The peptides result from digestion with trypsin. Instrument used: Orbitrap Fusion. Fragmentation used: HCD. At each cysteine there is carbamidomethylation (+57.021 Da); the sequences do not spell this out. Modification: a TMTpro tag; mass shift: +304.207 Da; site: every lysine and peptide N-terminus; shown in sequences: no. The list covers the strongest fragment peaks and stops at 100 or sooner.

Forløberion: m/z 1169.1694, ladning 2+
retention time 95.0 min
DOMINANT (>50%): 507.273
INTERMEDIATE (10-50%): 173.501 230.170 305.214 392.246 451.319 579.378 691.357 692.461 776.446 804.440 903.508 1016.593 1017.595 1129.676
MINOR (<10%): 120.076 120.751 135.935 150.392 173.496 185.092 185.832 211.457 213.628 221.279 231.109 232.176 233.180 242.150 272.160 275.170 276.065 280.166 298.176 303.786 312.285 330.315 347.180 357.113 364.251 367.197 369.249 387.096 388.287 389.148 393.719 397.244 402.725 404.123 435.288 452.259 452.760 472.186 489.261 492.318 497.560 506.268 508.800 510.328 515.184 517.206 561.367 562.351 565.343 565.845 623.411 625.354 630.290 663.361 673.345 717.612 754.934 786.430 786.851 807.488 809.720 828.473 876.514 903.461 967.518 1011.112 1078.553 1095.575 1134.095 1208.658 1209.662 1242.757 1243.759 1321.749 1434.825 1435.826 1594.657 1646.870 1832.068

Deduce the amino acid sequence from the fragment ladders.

Precursor m/z = 1169.1694, charge = 2+, neutral mass = 2336.324 Da.

The y series is read from the C-terminus and starts from water plus a proton (19.018):
y1 451.319: +432.301 = K(+304.21)
y2 579.378: +128.059 = Q
y3 692.461: +113.083 = L/I
y4 807.488: +115.027 = D
y5 967.518: +160.030 = C(+57.02)
y6 1095.575: +128.057 = Q
y7 1208.658: +113.083 = L/I
y8 1321.749: +113.091 = L/I
y9 1434.825: +113.076 = L/I
Last y -> MH+ (whole peptide): 902.51 = a gap, left open

b series (read from the N-terminus; start 1.007, a proton):
b1 392.246: +391.239 = S with the terminal +304.21
b2 507.273: +115.027 = D
b4 691.357: +184.084 = a gap (could be P + S, in either order)
b5 804.440: +113.083 = L/I
b6 903.508: +99.068 = V
b7 1016.593: +113.085 = L/I
b8 1129.676: +113.083 = L/I
b9 1242.757: +113.081 = L/I

What the steps support is SD[184.084 Da]LVLLLQCDLQK; they leave the rest open. L = Leu or Ile.

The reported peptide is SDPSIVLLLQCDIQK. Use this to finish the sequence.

184.084 Da is PS, whose residues add up to 184.085.
Whole peptide: calculated 2336.327 Da, measured 2336.324.

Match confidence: 99%
Identified fragments: 451.319 y1 +K, 579.378 y2 +Q, 692.461 y3 +I, 807.488 y4 +D, 967.518 y5 +C, 1095.575 y6 +Q, 1208.658 y7 +L, 1321.749 y8 +L, 1434.825 y9 +L, 392.246 b1 +S, 507.273 b2 +D, 691.357 b4 +PS, 804.440 b5 +I, 903.508 b6 +V, 1016.593 b7 +L, 1129.676 b8 +L, 1242.757 b9 +L, 561.367 y2-H2O, 562.351 y2-NH3, 1078.553 y6-NH3, 489.261 b2-H2O, 673.345 b4-H2O, 786.430 b5-H2O, 364.251 a1, 663.361 a4, 776.446 a5, 185.092 int PS, 242.150 int LQ, 276.065 int CD, 280.166 int PSI-H2O, 298.176 int PSI, 389.148 int CDI, 397.244 int PSIV, 404.123 int QCD, 510.328 int PSIVL, 517.206 int LQCD, 623.411 int PSIVLL, 305.214 whole tag, 1209.662 y7 iso1, 1243.759 b9 iso1